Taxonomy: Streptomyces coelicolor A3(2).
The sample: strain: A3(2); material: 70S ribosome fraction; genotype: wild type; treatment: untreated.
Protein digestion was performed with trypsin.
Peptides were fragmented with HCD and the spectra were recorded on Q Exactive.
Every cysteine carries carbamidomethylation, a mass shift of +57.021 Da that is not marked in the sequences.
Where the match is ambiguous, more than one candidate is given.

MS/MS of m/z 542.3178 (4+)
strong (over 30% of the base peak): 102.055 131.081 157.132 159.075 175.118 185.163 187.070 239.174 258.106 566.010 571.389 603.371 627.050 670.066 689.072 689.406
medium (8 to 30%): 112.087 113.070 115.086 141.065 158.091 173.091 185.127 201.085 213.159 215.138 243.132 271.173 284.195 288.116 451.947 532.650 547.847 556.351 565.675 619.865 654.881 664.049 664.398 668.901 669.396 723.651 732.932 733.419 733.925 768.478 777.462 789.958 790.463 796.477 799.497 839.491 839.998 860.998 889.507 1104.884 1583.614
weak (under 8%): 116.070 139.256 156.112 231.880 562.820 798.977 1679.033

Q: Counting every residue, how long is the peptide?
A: Peptide length = 19 residues.

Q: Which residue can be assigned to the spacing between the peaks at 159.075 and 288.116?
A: gap=129.041; residue=glutamate (E); residue mass=129.043

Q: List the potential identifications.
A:
#1 TGEALVIELERRLDALVLR (99%)

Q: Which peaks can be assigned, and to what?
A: 159.075 b2; 627.050 y16+++; 175.118 y1; 571.389 y5; 131.081 a2; 187.070 internal GE; 670.066 y17+++; 185.163 internal LV-CO; 258.106 internal GEA; 102.055 immonium E; 157.132 internal AL-CO; 689.072 y18+++; 603.371 y15+++; 566.010 y14+++ isotope; 201.085 internal EA; 839.998 y14-NH3++ isotope; 733.925 y12-NH3++ isotope; 185.127 internal AL; 565.675 y14+++; 733.419 y12-NH3++; 556.351 y9++; 839.491 y14-NH3++; 141.065 b2-H2O; 173.091 internal EA-CO; 215.138 internal IE-CO; 288.116 b3; 158.091 y1-NH3; 284.195 internal ALV; 213.159 internal LV; 799.497 y7; 669.396 y6-NH3; 547.847 y9-NH3++; 789.958 y13-NH3++; 271.173 y2-NH3; 668.901 y11-NH3++; 732.932 y12-H2O++; 532.650 y13+++; 112.087 immonium R-NH3; 451.947 y11+++; 243.132 internal IE

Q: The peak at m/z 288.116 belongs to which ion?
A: The ion b3 gives the peak at m/z 288.116; it corresponds to the first 3 residues (TGE), charge 1+.

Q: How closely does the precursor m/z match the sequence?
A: The deviation from the calculated m/z of 542.3206 is -5.1 ppm.